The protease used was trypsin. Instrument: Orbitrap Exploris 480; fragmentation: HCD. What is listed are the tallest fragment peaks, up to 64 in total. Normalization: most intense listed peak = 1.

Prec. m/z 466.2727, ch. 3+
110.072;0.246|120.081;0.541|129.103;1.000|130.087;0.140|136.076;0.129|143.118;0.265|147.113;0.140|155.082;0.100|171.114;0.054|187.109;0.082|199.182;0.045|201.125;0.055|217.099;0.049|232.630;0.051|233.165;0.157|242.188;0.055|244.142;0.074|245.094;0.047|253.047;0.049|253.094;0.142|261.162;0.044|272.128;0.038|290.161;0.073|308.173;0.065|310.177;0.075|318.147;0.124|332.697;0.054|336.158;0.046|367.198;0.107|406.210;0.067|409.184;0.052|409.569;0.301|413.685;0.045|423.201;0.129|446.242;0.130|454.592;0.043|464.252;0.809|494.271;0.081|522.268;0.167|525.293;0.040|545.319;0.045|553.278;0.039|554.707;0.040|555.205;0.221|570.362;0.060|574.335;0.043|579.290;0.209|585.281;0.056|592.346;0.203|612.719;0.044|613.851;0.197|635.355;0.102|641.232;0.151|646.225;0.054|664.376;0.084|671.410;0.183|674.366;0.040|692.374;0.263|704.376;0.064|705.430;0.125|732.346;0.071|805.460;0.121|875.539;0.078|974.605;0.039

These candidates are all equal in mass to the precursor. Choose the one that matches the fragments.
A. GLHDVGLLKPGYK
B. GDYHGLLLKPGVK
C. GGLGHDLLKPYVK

GLHDVGLLKPGYK, option A.

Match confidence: 99%
Identified fragments: Imm-H 110.07; y1-H2O 129.10; y1-NH3 130.09; Imm-Y 136.08; a2 143.12; y1 147.11; internal-PG 155.08; b2 171.11; y4++ 232.63; internal-LK 242.19; internal-HD 253.09; internal-DVG 272.13; b3-H2O 290.16; b3 308.17; y2 310.18; internal-PGY 318.15; y3 367.20; internal-HDVG 409.18; y11+++ 409.57; b4 423.20; y4-H2O 446.24; y4 464.25; a5 494.27; b5 522.27; y10++ 545.32; b6 579.29; y5 592.35; y11++ 613.85; a7 664.38; b7-H2O 674.37; b7 692.37; y6 705.43; b8 805.46; y8 875.54; y9 974.61